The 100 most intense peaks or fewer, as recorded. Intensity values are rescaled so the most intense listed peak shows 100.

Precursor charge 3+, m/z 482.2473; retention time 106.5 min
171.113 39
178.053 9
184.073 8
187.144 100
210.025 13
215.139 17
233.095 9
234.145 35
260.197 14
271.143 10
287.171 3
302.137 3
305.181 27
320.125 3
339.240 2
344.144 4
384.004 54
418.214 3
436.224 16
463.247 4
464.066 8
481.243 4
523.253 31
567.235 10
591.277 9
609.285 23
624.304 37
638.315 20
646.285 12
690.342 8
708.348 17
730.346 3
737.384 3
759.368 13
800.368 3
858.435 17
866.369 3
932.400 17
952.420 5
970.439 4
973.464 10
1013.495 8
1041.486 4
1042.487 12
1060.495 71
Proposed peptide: AVTISDVITSMASK + a sodium ion in place of a proton (+21.982 Da) (site open)
Conf.: probable, 90%
Lower-ranked matches: none found
Fragment matches:
171.113	b2
187.144	TI-CO internal
215.139	TI internal
234.145	y2
287.171	y3-H2O
305.181	y3
320.125	TSM internal
418.214	y4-H2O
436.224	y4
523.253	y5
591.277	b6-H2O
609.285	b6
624.304	y6
690.342	b7-H2O
708.348	b7
737.384	y7
973.464	y9
1042.487	y10-H2O
1060.495	y10

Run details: The sample was taken from Salmo salar. Sample details: material: blood plasma. The sample was digested using trypsin. Instrument | Q Exactive.